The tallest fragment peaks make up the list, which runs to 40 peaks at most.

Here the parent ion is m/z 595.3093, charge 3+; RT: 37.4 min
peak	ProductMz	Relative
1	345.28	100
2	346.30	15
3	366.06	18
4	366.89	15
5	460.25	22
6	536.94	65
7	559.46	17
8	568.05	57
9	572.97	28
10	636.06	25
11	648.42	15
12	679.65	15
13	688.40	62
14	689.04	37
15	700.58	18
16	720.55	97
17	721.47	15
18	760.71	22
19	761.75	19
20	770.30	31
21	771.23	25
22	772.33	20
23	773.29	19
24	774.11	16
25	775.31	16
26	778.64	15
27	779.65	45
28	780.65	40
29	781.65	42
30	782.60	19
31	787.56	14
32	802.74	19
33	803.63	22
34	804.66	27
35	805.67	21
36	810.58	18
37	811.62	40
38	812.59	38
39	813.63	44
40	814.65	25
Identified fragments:
345.28	y3
460.25	y4
536.94	y9(2+)
720.55	b9(2+)
770.30	b10(2+)
787.56	y7
Suggested sequence: (itraq8)-EM(diox)DRETLIDVAR (0.85)
PTMs: an iTRAQ 8-plex tag on the N-terminus and dioxidation on M2
Elemental formula: C66[13C]7H126N21[15N]O27S
Calculated mass: 1782.9089 Da
Matched intensity: 27%
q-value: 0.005
Neutral mass: 1782.906 Da
Order taken from the database: E1-D3, R4-E5, T6-I8, A11-R12

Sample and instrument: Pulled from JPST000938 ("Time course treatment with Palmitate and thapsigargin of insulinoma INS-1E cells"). Organism(s): Rattus rattus. Experimental condition: material: INS-1E insulinoma cells; strain: INS-1E. Proteins were subjected to digestion with trypsin. MS instrument: LTQ Orbitrap Velos | fragmentation: CID. Fragment m/z values are accurate only to about 0.5.